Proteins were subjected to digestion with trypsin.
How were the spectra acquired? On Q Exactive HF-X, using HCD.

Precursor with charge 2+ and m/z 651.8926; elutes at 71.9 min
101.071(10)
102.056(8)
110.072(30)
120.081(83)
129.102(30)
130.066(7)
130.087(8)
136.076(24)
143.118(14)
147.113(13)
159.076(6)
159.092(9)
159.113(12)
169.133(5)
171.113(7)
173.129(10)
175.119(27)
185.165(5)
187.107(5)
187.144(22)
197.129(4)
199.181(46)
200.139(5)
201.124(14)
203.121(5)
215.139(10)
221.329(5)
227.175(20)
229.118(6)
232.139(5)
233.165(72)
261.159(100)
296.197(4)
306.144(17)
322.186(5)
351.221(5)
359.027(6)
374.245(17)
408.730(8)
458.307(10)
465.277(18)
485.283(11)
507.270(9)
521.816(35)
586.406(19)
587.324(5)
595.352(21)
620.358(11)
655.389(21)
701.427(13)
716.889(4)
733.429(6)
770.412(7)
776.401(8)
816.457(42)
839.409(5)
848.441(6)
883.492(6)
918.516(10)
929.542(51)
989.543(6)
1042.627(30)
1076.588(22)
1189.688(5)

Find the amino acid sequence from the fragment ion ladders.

Since the precursor at m/z 651.8926 has charge 2+, its neutral mass is 1301.771 Da.

y series read C-terminus first; origin at water plus a proton (19.018):
y1 175.119: +156.101 = R
y? 458.307: +283.188 = a gap of unknown composition
y? 586.406: +128.099 = K
y? 701.427: +115.021 = D
y? 816.457: +115.030 = D
y? 929.542: +113.085 = L/I
y? 1042.627: +113.085 = L/I
y? 1189.688: +147.061 = F
From the final y ion to the full peptide (MH+): 113.09 = L/I

Take a proton (1.007) as the start and read the b series from the N-terminus:
b2 261.159: +260.152 = a mass that would fit F + L/I
b3 374.245: +113.086 = L/I

So far the sequence reads LFLLDDK(283.188 Da)R, with masses in place of the unread parts. L stands for leucine or isoleucine, which have the same mass.

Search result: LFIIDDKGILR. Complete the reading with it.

GIL accounts for the 283.188 gap (calc. 283.190).
Its calculated mass is 1301.771 Da, and the precursor gives 1301.771.

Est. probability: 99%
Peak assignments: 261.159 = b2, 120.081 = imm F, 233.165 = a2, 929.542 = y8, 199.181 = int(II-CO), 816.457 = y7, 521.816 = y9^2, 1042.627 = y9, 175.119 = y1, 595.352 = y10^2, 227.175 = int(II), 586.406 = y5, 465.277 = y8^2, 374.245 = b3, 201.124 = int(ID-CO), 143.118 = int(GI-CO), 701.427 = y6, 458.307 = y4, 408.730 = y7^2, 171.113 = int(GI), 229.118 = int(ID), 1189.688 = y10, 351.221 = y6^2